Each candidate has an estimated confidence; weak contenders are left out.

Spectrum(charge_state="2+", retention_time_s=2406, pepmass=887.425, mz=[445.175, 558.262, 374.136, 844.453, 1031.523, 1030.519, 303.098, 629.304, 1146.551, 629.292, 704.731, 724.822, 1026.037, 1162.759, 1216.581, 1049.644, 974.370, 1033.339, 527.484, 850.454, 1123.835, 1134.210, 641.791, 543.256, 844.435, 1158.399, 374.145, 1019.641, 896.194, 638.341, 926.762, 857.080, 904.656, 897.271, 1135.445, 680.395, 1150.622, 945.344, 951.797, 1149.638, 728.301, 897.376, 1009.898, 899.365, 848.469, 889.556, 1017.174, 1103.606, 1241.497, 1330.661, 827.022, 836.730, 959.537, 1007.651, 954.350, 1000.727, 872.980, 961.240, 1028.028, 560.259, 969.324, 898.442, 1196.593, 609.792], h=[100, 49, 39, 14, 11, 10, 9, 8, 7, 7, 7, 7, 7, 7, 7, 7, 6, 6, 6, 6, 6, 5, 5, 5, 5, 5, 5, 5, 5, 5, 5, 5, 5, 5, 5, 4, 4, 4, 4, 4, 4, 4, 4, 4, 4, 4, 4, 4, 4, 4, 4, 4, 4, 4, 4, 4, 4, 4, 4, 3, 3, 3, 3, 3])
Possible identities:
1. [Acetyl]-MEAALADGEPDRSSLLG: 0.90
Mods: acetylation on the N-terminus
Matched intensity: 50%
Backbone bonds with an ion: 7 of 16
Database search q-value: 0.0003
From protein: Oxysterol-binding protein-related protein 8 (Osbpl8, B9EJ86)
Precursor neutral mass: 1772.835 Da
Annotated peaks:
b(2): 303.098
b(3): 374.136
b(4): 445.175
b(5): 558.262
b(6): 629.292
b(14)-NH3^2: 728.301
y(8): 844.453
y(10): 1030.519
y(10) 13C: 1031.523
y(12): 1216.581

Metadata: Organism(s): Mus musculus. No enzymatic digestion preceded the measurement of these peptides. Mass spectrometer used: timsTOF HT.